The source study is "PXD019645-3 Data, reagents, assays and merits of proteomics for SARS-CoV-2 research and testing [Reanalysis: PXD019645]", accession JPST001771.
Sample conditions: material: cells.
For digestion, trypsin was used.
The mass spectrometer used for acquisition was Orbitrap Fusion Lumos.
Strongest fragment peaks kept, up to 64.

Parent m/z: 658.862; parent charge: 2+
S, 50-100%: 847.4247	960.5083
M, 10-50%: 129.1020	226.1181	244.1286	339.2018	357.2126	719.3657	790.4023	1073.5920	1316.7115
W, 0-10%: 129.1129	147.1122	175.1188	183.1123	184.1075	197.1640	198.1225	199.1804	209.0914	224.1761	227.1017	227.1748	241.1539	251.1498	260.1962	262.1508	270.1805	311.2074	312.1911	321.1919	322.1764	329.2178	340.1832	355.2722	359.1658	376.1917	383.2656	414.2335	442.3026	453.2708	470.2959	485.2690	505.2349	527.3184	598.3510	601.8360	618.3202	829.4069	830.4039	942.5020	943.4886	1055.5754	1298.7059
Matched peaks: 175.1188 y1, 262.1508 y2, 376.1917 y3, 505.2349 y4, 618.3202 y5, 719.3657 y6, 790.4023 y7, 847.4247 y8, 960.5083 y9, 1073.5920 y10, 244.1286 b2, 357.2126 b3, 470.2959 b4, 527.3184 b5, 598.3510 b6, 1055.5754 b10, 359.1658 y3-NH3, 829.4069 y8-H2O, 830.4039 y8-NH3, 942.5020 y9-H2O, 943.4886 y9-NH3, 226.1181 b2-H2O, 227.1017 b2-NH3, 339.2018 b3-H2O, 340.1832 b3-NH3, 453.2708 b4-NH3, 329.2178 a3, 442.3026 a4, 1316.7115 parent, 199.1804 internal-IL-CO, 227.1748 internal-IL, 355.2722 internal-KIL, 129.1129 Imm-R
Interpretation: DKILGATIENSR
Match confidence: 0.99
Chemical formula: C55H97N17O20
Calculated monoisotopic mass: 1315.7096 Da
Share of listed intensity explained: 87%
Bonds covered: 10 of 11
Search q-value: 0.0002
Neutral mass: 1315.709 Da
Order not shown by the fragments: D1-K2